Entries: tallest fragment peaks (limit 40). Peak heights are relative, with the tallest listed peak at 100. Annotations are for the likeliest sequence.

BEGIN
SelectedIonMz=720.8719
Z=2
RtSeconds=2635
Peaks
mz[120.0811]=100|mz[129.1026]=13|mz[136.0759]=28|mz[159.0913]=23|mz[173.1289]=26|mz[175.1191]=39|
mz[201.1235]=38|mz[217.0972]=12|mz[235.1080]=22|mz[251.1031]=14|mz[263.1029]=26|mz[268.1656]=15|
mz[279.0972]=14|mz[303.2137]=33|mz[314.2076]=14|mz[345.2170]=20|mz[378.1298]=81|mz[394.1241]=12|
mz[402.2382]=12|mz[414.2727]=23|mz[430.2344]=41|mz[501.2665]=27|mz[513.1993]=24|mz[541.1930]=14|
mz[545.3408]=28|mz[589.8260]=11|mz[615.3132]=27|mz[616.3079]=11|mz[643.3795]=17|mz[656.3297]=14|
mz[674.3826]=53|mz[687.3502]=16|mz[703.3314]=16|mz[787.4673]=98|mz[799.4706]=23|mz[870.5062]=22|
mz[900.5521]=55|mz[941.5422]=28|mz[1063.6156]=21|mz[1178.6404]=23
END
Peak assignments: {"y1": 175.1191, "y2": 303.2137, "y4": 545.3408, "y5": 674.3826, "y6": 787.4673, "y7": 900.5521, "y8": 1063.6156, "y9": 1178.6404, "y9^2": 589.8260, "b2": 263.1029, "b3": 378.1298, "b4": 541.1930, "a2": 235.1080, "a4": 513.1993, "internal DY-CO": 251.1031, "internal DY": 279.0972, "internal DDY": 394.1241, "Imm-F": 120.0811, "Imm-Y": 136.0759}
Interpretation: FDDYLLELEKR
Estimated confidence: 0.99
Modifications: none; Chemical formula: C66H101N15O21; Theoretical neutral mass: 1439.7296 Da; Error: -0.3 ppm; Explained intensity: 61%; Cleavages seen: 8 of 10; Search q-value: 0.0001; Observed mass: 1439.729 Da

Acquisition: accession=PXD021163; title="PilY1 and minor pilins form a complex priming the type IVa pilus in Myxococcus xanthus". Source species: Myxococcus xanthus DK 1622. Recorded for this sample: strain: DK1622 derivative. Peptides were produced with trypsin as the protease. Recorded on Q Exactive.